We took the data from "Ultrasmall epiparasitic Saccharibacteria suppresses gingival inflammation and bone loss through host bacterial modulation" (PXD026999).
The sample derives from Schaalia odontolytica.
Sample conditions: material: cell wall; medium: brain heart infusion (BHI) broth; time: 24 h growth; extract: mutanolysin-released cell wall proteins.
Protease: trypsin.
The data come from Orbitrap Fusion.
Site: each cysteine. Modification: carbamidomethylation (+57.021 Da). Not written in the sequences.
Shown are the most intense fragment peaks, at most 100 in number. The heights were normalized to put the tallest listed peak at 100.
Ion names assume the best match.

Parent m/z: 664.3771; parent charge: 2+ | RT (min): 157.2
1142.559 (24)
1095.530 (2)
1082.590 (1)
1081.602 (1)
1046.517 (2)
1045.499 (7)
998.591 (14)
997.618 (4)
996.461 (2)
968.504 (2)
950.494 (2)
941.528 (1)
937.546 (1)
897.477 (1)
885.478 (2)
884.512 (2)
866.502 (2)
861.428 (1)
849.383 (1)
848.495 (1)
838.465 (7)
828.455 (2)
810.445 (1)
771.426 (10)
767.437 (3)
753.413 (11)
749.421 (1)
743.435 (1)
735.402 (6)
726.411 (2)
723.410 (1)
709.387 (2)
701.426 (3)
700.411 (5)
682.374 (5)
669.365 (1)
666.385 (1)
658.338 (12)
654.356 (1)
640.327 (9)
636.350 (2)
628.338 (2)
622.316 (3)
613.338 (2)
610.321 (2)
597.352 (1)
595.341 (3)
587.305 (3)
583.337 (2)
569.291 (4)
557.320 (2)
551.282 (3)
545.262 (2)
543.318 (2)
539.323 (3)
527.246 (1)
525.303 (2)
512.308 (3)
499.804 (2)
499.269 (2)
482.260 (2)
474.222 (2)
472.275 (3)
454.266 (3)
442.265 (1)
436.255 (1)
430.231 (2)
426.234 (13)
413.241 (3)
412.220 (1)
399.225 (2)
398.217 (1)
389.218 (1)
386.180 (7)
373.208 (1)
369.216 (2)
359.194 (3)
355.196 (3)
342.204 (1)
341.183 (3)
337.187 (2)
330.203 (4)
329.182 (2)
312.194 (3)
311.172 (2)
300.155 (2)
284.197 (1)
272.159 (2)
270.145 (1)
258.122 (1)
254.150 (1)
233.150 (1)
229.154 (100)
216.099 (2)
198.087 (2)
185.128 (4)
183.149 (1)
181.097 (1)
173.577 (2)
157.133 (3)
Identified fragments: 157.133 -> a2, 185.128 -> b2, 198.087 -> int GGT-H2O, 216.099 -> int GGT, 229.154 -> y2, 254.150 -> b3-H2O, 272.159 -> b3, 284.197 -> int LIG, 300.155 -> int ADL, 312.194 -> y3-H2O, 329.182 -> int IGGT, 330.203 -> y3, 342.204 -> int DLI, 355.196 -> b4-H2O, 359.194 -> int ASTV, 369.216 -> y4-H2O, 373.208 -> b4, 399.225 -> int VADL, 413.241 -> int ADLI, 426.234 -> y5-H2O, 454.266 -> b5-H2O, 472.275 -> b5, 525.303 -> b6-H2O, 539.323 -> y6-H2O, 543.318 -> b6, 557.320 -> y6, 640.327 -> b7-H2O, 658.338 -> b7, 753.413 -> b8-H2O, 767.437 -> y8-H2O, 771.426 -> b8, 838.465 -> y9-H2O, 866.502 -> b9-H2O, 884.512 -> b9, 937.546 -> y10-H2O, 941.528 -> b10, 1081.602 -> b12-H2O
Interpretation: IASTVADLIGGTPL
Posterior probability: 99%
Modified residues: none
Formula: C59H102N14O20
Calculated monoisotopic mass: 1326.7395 Da
Error: +0.1 ppm
Intensity explained: 58%
Bond coverage: 11 of 13
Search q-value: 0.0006
Termini: one end was not made by the enzyme
Residues whose order the peaks leave open: I1-A2, P13-L14